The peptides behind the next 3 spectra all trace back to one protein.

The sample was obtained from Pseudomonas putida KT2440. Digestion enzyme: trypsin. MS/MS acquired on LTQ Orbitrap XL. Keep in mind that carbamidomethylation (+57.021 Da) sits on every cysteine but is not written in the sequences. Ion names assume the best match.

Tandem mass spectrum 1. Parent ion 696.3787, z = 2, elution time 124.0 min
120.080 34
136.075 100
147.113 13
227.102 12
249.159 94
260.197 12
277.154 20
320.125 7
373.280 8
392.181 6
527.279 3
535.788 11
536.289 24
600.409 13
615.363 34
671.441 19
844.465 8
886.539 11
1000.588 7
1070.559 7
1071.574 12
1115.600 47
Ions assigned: Y immonium (136.075), y1 (147.113), a2 (249.159), y2 (260.197), b2 (277.154), y3 (373.280), b3 (392.181), y6 (600.409), y7 (671.441), y9 (886.539), y10 (1000.588), y11 (1115.600)
Sequence: YLDNSQAGAVLLK (confidence 99%)
Likely also present: FGDPETQPVMLR (2+), giving b3 (320.125), y5 (615.363), y7 (844.465), y9 (1070.559)

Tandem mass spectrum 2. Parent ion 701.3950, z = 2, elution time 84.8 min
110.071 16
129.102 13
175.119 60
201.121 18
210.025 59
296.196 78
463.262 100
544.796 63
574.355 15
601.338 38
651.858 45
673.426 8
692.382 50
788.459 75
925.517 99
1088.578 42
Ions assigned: H immonium (110.071), y1 (175.119), b2 (201.121), b3-18 (296.196), y8(2+) (463.262), y9(2+) (544.796), y10(2+) (601.338), y11(2+) (651.858), y6 (673.426), p-18(2+) (692.382), y7 (788.459), y8 (925.517), y9 (1088.578)
Sequence: VTLYHDVTIGKR (confidence 99%)

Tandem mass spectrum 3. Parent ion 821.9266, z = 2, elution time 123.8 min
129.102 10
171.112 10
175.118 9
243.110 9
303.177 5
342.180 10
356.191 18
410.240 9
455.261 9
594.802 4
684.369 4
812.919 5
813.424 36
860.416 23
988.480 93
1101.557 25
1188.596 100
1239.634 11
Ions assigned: b2 (171.112), y1 (175.118), internal-GAN (243.110), y3 (303.177), b4 (356.191), b5 (455.261), y11(2+) (594.802), p-18(2+) (812.919), p-17(2+) (813.424), y7 (860.416), y9 (988.480), y10 (1101.557), y11 (1188.596)
Sequence: IGANVSIGAHCFIGAR (confidence 99%)

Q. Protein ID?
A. UDP-3-O-acylglucosamine N-acyltransferase (lpxD, Q88MH0).

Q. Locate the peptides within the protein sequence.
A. YLDNSQAGAVLLK (51-63), IGANVSIGAHCFIGAR (131-146), VTLYHDVTIGKR (159-170).

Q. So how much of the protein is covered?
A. 41/351 residues (12%).